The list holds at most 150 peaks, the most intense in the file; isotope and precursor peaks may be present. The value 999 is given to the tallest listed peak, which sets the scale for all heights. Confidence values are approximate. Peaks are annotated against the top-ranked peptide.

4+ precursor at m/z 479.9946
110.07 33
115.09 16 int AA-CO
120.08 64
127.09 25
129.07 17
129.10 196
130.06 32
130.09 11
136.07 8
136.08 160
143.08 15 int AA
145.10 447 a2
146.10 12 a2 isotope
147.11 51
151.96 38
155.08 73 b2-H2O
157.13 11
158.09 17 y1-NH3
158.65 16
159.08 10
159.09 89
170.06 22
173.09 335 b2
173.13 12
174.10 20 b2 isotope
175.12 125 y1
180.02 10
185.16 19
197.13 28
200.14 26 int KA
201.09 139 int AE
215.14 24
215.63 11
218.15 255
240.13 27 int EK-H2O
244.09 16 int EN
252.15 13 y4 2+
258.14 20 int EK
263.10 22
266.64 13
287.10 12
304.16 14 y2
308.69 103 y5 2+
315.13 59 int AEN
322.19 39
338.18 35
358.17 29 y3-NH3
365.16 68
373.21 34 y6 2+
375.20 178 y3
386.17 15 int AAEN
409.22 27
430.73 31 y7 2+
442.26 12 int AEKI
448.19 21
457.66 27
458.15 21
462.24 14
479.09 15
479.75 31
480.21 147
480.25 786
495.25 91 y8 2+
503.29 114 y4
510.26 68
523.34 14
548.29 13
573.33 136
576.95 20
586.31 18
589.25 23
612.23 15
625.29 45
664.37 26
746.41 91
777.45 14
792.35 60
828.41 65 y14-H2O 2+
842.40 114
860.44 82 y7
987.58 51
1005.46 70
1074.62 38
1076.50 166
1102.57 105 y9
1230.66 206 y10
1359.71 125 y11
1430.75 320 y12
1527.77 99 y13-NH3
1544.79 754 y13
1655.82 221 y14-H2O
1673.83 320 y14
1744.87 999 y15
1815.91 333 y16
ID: TAAENAEKIEDELKAER
How sure: 0.99
Molecular formula: C79H133N23O32; Theoretical neutral mass: 1915.9487 Da; Bond coverage: 16 of 16; Taxon: Mus musculus; Precursor neutral mass: 1915.949 Da

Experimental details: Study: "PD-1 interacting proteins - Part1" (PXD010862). The sample was obtained from Mus musculus. The sample: material: CD4+ effector T cells; extract: Strep-Tactin affinity purification of PD-1 complexes. Digested with trypsin. What were the spectra measured on? Orbitrap Fusion Lumos. Processing: isotope clusters collapsed and converted to charge 1; other peaks left as measured.